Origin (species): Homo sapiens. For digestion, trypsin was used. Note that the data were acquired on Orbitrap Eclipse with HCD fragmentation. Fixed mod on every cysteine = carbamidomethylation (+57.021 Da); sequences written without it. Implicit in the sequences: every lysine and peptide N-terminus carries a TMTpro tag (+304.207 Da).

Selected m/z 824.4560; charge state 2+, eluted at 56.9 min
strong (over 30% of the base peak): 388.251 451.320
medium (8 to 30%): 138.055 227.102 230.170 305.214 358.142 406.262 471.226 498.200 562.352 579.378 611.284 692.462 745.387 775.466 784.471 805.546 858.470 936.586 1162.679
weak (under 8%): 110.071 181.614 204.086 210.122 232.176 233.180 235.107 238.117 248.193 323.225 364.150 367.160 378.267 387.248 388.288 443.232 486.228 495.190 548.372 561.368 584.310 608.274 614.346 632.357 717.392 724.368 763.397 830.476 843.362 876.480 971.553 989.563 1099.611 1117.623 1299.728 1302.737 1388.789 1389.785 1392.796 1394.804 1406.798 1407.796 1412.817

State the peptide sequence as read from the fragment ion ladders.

With a charge of 2+, the precursor at m/z 824.4560 amounts to 1646.897 Da as a neutral molecule.

Stepping through the y ions from the C-terminus, beginning from water plus a proton (19.018):
y1 451.320: +432.302 = K(+304.21)
y2 579.378: +128.058 = Q
y3 692.462: +113.084 = L/I
y4 805.546: +113.084 = L/I
y5 936.586: +131.040 = M
y7 1162.679: +226.093 = tentatively E + P, order unknown
Last y ion to whole peptide (MH+): 485.23 = T(+79.97) with the terminal +304.21

Stepping through the b ions from the N-terminus, beginning from a proton (1.007):
b1 486.228: +485.221 = T(+79.97) with the terminal +304.21
b? 843.362: +357.134 = an unassigned stretch

From these steps alone: T[+79.9663]{226.093}MLLQK. Leu and Ile weigh the same, so both are written L.

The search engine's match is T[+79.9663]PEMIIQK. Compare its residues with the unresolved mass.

PE weighs 226.095, for the gap of 226.093.
Whole peptide: calculated 1646.896 Da, measured 1646.897.

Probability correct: 99%
Peak labels: cleaved tag at 305.214, internal PEM at 358.142, y1 at 451.320, internal PEMI at 471.226, b1 at 486.228, y2-H2O at 561.368, y2-NH3 at 562.352, y2 at 579.378, internal PEMII at 584.310, b3-H3PO4 at 614.346, y3 at 692.462, b4-H3PO4 at 745.387, precursor-H3PO4++ at 775.466, y4 at 805.546, b4 at 843.362, b5-H3PO4 at 858.470, y5 at 936.586, b6-H3PO4 at 971.553, b7-H3PO4 at 1099.611, y7 at 1162.679